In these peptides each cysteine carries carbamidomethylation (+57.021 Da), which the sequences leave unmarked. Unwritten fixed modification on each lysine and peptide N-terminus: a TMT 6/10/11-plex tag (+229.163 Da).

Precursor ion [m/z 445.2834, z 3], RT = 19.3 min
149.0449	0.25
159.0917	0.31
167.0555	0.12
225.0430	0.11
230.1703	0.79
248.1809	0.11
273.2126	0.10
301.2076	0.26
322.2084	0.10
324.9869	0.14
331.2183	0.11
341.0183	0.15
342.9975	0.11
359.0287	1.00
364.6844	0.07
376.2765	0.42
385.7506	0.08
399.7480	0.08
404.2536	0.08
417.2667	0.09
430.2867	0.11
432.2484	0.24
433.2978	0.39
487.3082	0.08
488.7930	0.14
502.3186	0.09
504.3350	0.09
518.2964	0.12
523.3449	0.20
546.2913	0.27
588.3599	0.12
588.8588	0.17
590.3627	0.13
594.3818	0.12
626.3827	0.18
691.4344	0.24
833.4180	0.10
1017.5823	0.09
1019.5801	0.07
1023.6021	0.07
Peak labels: 376.2765 [y1], 523.3449 [y2], 594.3818 [y3], 691.4344 [y4], 502.3186 [y7^2+], 331.2183 [b1], 430.2867 [b2], 487.3082 [b3], 322.2084 [b4^2+], 626.3827 [b4-17], 230.1703 [whole tag]
Match: TVGRPAFK, 0.99
PTMs: only the fixed ones
Elemental formula: C56[13C]8H106N14[15N]2O14
Calculated monoisotopic mass: 1332.8284 Da
Precursor mass error: +0.0 ppm
Matched intensity: 32%
Bonds covered: 7 of 7
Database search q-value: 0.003
Neutral mass: 1332.828 Da
Order taken from the database: none

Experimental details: Source species: Rattus norvegicus. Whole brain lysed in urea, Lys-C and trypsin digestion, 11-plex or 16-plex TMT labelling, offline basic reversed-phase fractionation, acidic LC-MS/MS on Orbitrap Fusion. Experimental condition: material: whole brain. Peptides were generated by digestion with trypsin. Spectra were recorded on Orbitrap Fusion using HCD fragmentation.